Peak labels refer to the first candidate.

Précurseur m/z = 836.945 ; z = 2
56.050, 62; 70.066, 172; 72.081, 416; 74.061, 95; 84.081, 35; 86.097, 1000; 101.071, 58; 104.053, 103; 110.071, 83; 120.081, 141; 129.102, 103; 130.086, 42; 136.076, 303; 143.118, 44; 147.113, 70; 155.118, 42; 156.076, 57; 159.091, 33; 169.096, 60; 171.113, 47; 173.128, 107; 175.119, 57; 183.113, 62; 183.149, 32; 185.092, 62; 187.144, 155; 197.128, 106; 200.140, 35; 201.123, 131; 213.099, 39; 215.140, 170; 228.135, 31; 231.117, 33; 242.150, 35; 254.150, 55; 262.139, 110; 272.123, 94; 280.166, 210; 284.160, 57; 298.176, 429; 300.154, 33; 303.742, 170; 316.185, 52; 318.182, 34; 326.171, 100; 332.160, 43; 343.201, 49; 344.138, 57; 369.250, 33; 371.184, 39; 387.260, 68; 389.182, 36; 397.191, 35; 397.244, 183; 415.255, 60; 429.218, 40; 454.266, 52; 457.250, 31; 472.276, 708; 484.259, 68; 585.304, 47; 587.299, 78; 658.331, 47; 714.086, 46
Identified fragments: 147.113 (y1); 262.139 (y2); 472.276 (y4); 587.299 (y5); 658.331 (y6); 215.140 (b2); 316.185 (b3); 415.255 (b4); 129.102 (y1-18); 130.086 (y1-17); 454.266 (y4-18); 197.128 (b2-18); 298.176 (b3-18); 397.244 (b4-18); 585.304 (b6-18); 187.144 (a2); 387.260 (a4); 143.118 (int(GI-28)); 171.113 (int(GI)); 173.128 (int(TV-28)); 183.113 (int(TV-18)); 201.123 (int(TV)); 231.117 (int(VM)); 242.150 (int(GIA)); 300.154 (int(AEV)); 326.171 (int(DPL)); 389.182 (int(TVMG)); 70.066 (imm(P)); 72.081 (imm(V)); 74.061 (imm(T)); 84.081 (imm(K-17)); 86.097 (imm(L/I)); 104.053 (imm(M))
Peptide: LTTVMGIAEVADPLDK
Certainty: 99%
Calculated mass: 1671.8753 Da
Share of listed intensity explained: 70%
Bonds covered: 8 of 15
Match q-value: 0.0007
Source protein: IMP dehydrogenase/GMP reductase (GuaB) (R53137_KAKDMLNK_00532, A0ABM9MRT8)
Organism: Fructobacillus tropaeoli
Observed mass: 1671.875 Da
Peptide ends: one end was not made by the enzyme
Order taken from the database: L1-T2, M5-V10, P13-L14

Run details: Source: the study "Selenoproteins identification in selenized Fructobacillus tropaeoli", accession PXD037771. The sample was taken from Fructobacillus tropaeoli. Recorded for this sample: strain: CRL 2034; material: cell-free extract; medium: MRSf; time: 24 h growth; extract: size-exclusion chromatography selenium peak fraction, trypsin digest. Cleaved with trypsin. Instrument: Q Exactive HF, HCD.